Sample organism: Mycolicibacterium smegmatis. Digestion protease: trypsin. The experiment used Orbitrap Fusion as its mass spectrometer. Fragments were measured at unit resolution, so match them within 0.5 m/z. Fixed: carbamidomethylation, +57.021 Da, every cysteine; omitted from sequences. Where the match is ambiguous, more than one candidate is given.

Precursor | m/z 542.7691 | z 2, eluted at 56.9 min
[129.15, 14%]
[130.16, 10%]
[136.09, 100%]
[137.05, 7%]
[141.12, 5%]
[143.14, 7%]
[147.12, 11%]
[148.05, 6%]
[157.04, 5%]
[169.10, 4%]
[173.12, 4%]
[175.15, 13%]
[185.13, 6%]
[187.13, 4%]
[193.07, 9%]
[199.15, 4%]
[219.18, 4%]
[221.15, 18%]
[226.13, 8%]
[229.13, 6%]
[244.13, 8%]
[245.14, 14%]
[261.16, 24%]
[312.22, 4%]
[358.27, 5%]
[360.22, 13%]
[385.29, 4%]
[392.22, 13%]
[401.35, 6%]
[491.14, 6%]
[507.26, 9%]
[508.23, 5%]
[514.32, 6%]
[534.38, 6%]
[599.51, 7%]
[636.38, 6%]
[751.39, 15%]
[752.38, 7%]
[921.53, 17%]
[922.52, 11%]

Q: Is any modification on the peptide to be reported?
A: None to report.

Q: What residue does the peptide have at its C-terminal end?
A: Lysine (K)

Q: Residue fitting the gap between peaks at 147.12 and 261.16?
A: The spacing comes out at 114.04. That corresponds to asparagine (N), residue mass 114.04.

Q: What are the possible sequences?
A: YGIDEFVNK
Confidence: 99%

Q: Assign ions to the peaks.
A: 129.15 y1-H2O, 147.12 y1, 193.07 a2, 221.15 b2, 244.13 y2-NH3, 261.16 y2, 360.22 y3, 507.26 y4, 636.38 y5, 751.39 y6, 752.38 y6 iso1, 921.53 y8, 922.52 y8 iso1

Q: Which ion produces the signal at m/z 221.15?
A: Ion b2 is the peak at m/z 221.15: the first 2 residues (YG), charge 1+.